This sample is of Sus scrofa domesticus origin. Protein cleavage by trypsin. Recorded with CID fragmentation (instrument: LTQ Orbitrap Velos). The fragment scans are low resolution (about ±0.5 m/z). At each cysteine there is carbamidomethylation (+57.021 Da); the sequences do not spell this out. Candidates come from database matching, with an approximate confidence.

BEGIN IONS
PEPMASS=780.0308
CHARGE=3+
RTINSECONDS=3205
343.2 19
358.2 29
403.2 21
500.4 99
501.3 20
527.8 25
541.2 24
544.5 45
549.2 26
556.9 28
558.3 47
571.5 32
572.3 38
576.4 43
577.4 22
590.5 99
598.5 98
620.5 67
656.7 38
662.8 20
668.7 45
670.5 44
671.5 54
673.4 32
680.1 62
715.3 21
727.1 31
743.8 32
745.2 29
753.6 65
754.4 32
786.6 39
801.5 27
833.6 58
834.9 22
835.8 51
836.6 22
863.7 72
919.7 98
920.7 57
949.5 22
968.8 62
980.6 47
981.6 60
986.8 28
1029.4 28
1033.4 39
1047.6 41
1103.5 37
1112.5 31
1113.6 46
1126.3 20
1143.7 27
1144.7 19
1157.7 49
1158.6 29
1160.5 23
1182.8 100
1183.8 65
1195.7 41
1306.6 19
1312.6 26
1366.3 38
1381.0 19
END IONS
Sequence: DSH[+15.9949]HPASSFNVYFYGIPQGAK [very weak]; DSHH[+15.9949]PASSFNVYFYGIPQGAK [very weak]; DSHHP[+15.9949]ASSFNVYFYGIPQGAK [very weak]
Fragment annotation, taking the likeliest candidate: 403.2: y4; 500.4: y5; 501.3: y5 M+1; 572.3: y10(2+) or b5-H2O; 590.5: b5; 598.5: b11(2+); 670.5: y7; 680.1: b12(2+); 753.6: b13(2+); 833.6: y8; 863.7: b15(2+); 968.8: b17(2+); 980.6: y9; 1112.5: y20(2+); 1143.7: y10; 1144.7: y10 M+1; 1195.7: b11